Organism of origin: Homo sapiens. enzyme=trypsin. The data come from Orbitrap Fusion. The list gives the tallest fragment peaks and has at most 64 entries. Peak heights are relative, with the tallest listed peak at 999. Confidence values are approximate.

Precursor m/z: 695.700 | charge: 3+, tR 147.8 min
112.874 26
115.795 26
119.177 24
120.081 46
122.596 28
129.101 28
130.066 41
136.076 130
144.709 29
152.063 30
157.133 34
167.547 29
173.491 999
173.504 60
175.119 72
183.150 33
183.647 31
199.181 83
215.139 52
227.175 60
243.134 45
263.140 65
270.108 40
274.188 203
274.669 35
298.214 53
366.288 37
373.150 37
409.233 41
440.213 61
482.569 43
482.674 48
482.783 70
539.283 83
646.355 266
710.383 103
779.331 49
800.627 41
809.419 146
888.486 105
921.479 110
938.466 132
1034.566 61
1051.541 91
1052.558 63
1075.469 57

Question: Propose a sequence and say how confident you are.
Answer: GPDGLVPGDLILEYGSLDVR
How sure: 0.99
Other possibilities: none close

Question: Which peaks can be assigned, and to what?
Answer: [(175.119, "y1+"), (274.188, "y2+"), (646.355, "y6+"), (809.419, "y7+"), (938.466, "y8+"), (1051.541, "y9+"), (270.108, "b3+"), (440.213, "b5+"), (539.283, "b6+"), (921.479, "b10+"), (1034.566, "b11+"), (136.076, "immonium Y")]

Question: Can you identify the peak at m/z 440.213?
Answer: m/z 440.213, ion b5+, the first 5 residues (GPDGL), charge 1+.

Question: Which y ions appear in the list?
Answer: y1, y2, y6, y7, y8 and y9.

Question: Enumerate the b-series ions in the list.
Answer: b3, b5, b6, b10 and b11.

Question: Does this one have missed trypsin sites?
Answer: None present.